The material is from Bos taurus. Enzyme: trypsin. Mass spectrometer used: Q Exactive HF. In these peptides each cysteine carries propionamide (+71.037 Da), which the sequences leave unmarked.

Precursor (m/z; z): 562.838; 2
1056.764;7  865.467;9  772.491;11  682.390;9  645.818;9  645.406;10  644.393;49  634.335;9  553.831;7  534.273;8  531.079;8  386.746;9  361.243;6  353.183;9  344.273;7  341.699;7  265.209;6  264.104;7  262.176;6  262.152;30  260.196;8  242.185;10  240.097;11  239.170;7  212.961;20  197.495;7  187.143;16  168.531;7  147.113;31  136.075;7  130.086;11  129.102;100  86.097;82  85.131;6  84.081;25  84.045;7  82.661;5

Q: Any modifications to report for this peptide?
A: Yes, it carries cyclisation to pyroglutamate on the N-terminus.

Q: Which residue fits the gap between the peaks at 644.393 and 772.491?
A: Subtraction gives 128.098, which matches the residue mass of lysine (K) (128.095).

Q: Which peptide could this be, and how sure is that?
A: (pyro)-QQIKPSVTIK, 99%

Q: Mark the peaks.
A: 147.113 = y1 | 260.196 = y2 | 361.243 = y3 | 644.393 = y6 | 772.491 = y7 | 386.746 = y7(2+) | 240.097 = b2 | 353.183 = b3 | 865.467 = b8 | 129.102 = y1-18 | 130.086 = y1-17 | 242.185 = y2-18 | 84.045 = a1 | 553.831 = p-18(2+) | 84.081 = immonium K-17 | 86.097 = immonium L/I